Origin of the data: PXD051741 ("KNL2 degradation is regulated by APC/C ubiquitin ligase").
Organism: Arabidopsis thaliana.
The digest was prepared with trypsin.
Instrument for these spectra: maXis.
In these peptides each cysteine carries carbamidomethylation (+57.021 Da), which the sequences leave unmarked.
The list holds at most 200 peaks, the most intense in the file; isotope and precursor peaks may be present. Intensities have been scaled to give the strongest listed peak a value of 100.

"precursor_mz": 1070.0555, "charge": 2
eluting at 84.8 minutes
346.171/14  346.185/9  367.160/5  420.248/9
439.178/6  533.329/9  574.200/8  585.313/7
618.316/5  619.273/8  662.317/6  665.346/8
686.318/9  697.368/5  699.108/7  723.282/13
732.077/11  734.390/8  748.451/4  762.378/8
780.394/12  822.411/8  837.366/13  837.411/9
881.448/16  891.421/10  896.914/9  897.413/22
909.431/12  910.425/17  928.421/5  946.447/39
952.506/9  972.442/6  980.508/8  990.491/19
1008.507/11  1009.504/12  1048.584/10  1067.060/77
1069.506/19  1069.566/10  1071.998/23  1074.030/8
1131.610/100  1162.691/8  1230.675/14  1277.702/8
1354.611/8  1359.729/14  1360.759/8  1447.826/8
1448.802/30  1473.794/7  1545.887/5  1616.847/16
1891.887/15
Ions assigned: 762.378: b7-H2O+ | 780.394: b7+ | 822.411: y7+ | 891.421: b8-H2O+ | 909.431: b8+ | 980.508: a9+ | 990.491: b9-H2O+ | 1008.507: b9+ | 1009.504: b9+ 13C | 1131.610: y10+ | 1230.675: y11+ | 1359.729: y12+ | 1616.847: y15+
Suggested sequence: DFLFGSLEVPLVNMETSLK, probability 0.90
Modified residues: none
Molecular formula: C98H155N21O30S
Theoretical neutral mass: 2138.0969 Da
Explained intensity: 31%
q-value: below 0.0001
Protein: Coatomer subunit gamma (At4g34450, Q0WW26)
Position in protein: 554-572
Order not shown by the fragments: D1-F4, G5-L7, P10-V12, N13-K19